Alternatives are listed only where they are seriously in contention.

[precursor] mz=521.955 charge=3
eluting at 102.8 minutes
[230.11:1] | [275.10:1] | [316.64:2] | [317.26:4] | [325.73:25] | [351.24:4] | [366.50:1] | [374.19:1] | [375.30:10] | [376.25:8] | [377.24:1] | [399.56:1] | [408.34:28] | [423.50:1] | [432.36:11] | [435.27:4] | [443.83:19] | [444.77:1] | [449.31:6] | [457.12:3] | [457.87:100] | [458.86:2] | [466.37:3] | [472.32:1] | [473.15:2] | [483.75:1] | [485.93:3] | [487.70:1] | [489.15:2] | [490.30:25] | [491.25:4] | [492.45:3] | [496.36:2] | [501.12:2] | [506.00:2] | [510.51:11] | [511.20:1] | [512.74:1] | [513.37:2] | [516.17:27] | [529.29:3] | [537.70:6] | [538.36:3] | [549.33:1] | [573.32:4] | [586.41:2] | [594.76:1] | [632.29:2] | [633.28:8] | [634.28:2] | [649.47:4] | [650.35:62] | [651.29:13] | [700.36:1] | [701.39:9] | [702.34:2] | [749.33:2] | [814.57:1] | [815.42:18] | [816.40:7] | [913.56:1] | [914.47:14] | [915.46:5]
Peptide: [TMT6plex]-ETLQNVC[Carbamidomethyl]NK[TMT6plex] (0.99)
Matched intensity: 79%
Fragment ions: b6^2+ 457.87, y3 650.35, b5^2+ 408.34, parent-H2O^3+ 516.17, y3^2+ 325.73, y2 490.30, b5 815.42, b6 914.47, y3 13C 651.29, y5^2+ 432.36, y4^2+ 375.30, b4 701.39, y1 376.25, y3-NH3 633.28, b5 13C 816.40, b7^2+ 537.70, b6 13C 915.46, y2 13C 491.25, b3 573.32, b4^2+ 351.24, b4 13C 702.34, y3-H2O 632.29, y3-NH3 13C 634.28, y1 13C 377.24

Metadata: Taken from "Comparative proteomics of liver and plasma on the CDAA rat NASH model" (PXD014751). Derived from Rattus norvegicus. Sample conditions: strain: Han Wistar (RjHan:WI); time: 12 weeks on diet; diet: CDAA and CSAA animals mixed in one TMT plex. Proteolytic enzyme: trypsin. Measured on Orbitrap Fusion Lumos (CID). Fragments were measured at unit resolution, so match them within 0.5 m/z.